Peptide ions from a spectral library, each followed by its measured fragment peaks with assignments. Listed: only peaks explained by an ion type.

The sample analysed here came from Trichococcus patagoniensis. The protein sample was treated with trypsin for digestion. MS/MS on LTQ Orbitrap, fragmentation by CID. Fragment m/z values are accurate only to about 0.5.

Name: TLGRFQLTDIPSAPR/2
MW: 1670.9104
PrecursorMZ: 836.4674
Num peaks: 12
527.3 7 y5
622.3 5 y6-H2O
640.4 73 y6
641.4 8 y6 isotope
827.6 6 precursor-H2O 2+
1014.3 2 b9-H2O
1032.5 100 b9
1033.6 20 b9 isotope
1145.5 7 b10
1146.4 3 b10 isotope
1244.6 3 y11
1245.5 1 y11 isotope
P(correct): 99%

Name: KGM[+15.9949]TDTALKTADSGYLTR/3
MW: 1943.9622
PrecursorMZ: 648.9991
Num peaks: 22
532.3 29 b10 2+
549.1 13 b5
556.4 12 y10 2+
567.7 19 b11 2+
609.2 15 y5
612.6 8 y11 2+
622.0 28 a6
625.3 55 b12 2+
696.2 49 y6
699.0 42 y13 2+
770.2 16 b15-NH3 2+ or b15-H2O 2+
811.2 43 y7
834.2 86 b8
876.9 27 b17-H2O 2+
880.4 7 y16 2+
882.2 51 y8
899.9 17 y17-H2O 2+
909.1 100 y17 2+
962.2 52 b9
963.3 19 b9 isotope
983.2 61 y9
984.3 24 y9 isotope
P(correct): 99%